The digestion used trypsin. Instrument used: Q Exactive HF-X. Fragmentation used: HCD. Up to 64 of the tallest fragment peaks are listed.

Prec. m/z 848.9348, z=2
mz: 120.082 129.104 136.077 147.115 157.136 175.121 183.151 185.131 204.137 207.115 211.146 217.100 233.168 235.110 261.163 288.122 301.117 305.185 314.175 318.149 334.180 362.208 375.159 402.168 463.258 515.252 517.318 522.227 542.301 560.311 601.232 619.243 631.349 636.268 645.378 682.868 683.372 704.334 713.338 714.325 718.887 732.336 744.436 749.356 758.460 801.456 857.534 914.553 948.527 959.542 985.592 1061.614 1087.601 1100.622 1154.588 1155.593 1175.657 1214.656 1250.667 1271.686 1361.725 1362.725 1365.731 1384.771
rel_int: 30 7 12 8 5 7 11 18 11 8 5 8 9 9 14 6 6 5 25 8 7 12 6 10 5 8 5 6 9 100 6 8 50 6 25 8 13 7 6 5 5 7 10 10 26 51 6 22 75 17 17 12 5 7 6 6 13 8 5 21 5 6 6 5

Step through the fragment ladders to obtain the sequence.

The neutral mass calculated from the precursor m/z 848.9348 and charge 2+ is 1695.855 Da.

y series, reading in from the C-terminus, initial value water plus a proton (19.018):
y1 147.115: +128.097 = K
y2 204.137: +57.022 = G
y3 305.185: +101.048 = T
y4 362.208: +57.023 = G
y5 463.258: +101.050 = T
y6 560.311: +97.053 = P
y7 631.349: +71.038 = A
y8 744.436: +113.087 = L/I
y9 801.456: +57.020 = G
y10 948.527: +147.071 = F
y11 1061.614: +113.087 = L/I
y12 1175.657: +114.043 = N
y? 1361.725: +186.068 = a gap (could be W, or A + D, or E + G, in either order)
Step from the last y ion to MH+: 335.14 = unidentified residues

b-ion ladder, read starting at the N-terminus, from a single proton (1.007):
b2 235.110: +234.103 = a gap (could be A + Y, or F + S, or H + P, in either order)
b? 522.227: +287.117 = a gap (could be T + W, in either order)
b? 636.268: +114.041 = N
b? 749.356: +113.088 = L/I

Between the cleavages of b 235.110 and y 1361.725, by the precursor mass: 101.03 = T

Together the steps give [234.103 Da]T[186.068 Da]NLFGLAPTGTGK, with each open stretch written as its mass. L = Leu or Ile.

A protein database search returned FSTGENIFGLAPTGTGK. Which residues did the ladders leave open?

234.103 Da is FS, whose residues add up to 234.100.
186.068 Da is GE, whose residues add up to 186.064.
Whole peptide: calculated 1695.847 Da, measured 1695.855.

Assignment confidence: 90%
Fragment ions: 560.31: y6, 948.53: y10, 801.46: y9, 631.35: y7, 120.08: imm. F, 261.16: int. IF, 1175.66: y12, 362.21: y4, 1061.61: y11, 204.14: y2, 749.36: b7, 744.44: y8, 402.17: int. TGEN, 233.17: int. IF-CO, 542.30: y6-H2O, 235.11: b2, 318.15: b3-H2O, 207.12: a2, 619.24: b6-NH3, 217.10: b2-H2O, 147.12: y1, 129.10: y1-H2O, 732.34: b7-NH3, 301.12: int. GEN, 288.12: int. TGE, 522.23: b5, 636.27: b6, 1362.73: y14 M+1, 375.16: int. STGE, 305.19: y3, 1361.73: y14, 463.26: y5
Probably co-isolated: LAELGNDAGVIGAASLAR, 2+, precursor 849.47. Ions: 175.12: y1, 185.13: b2, 314.18: b3, 517.32: y5, 645.38: y7, 758.46: y8, 857.53: y9, 914.55: y10, 985.59: y11, 1100.62: y12, 1271.69: y14, 1384.77: y15